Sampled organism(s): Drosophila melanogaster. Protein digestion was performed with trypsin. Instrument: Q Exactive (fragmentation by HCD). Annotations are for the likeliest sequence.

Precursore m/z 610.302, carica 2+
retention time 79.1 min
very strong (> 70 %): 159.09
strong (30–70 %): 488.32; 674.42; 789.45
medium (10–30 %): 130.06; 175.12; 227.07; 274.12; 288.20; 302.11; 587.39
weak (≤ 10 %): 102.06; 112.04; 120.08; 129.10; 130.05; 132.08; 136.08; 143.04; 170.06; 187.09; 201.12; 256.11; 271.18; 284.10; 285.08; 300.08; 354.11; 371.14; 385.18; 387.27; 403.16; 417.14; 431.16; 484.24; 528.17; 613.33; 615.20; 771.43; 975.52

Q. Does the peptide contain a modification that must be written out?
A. Yes. Present: acetylation on the N-terminus.

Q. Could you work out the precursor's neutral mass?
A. Computed: 1218.589 Da. Method: (m/z − 1.00728) × 2.

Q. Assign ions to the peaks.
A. 175.12 is y1+, 288.20 is y2+, 387.27 is y3+, 488.32 is y4+, 587.39 is y5+, 674.42 is y6+, 789.45 is y7+, 975.52 is y8+, 130.05 is b1+, 431.16 is b3+, 271.18 is y2-NH3+, 771.43 is y7-H2O+, 227.07 is b2-H2O+, 528.17 is b4-H2O+, 615.20 is b5-H2O+, 102.06 is a1+, 403.16 is a3+, 201.12 is int(VT), 274.12 is int(DW-CO), 302.11 is int(DW), 417.14 is int(DWD), 159.09 is imm(W)

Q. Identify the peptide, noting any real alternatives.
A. [+42.0106]-SDWDSVTVLR (secure, 99%)

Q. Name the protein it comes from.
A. Multiprotein bridging factor 1, isoform E (mbf1, M9PFR6), residues 2 to 11.

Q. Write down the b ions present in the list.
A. b1 and b3.

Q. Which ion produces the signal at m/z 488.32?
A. The ion observed at m/z 488.32 is y4+. It represents the last 4 residues (TVLR), charge 1+.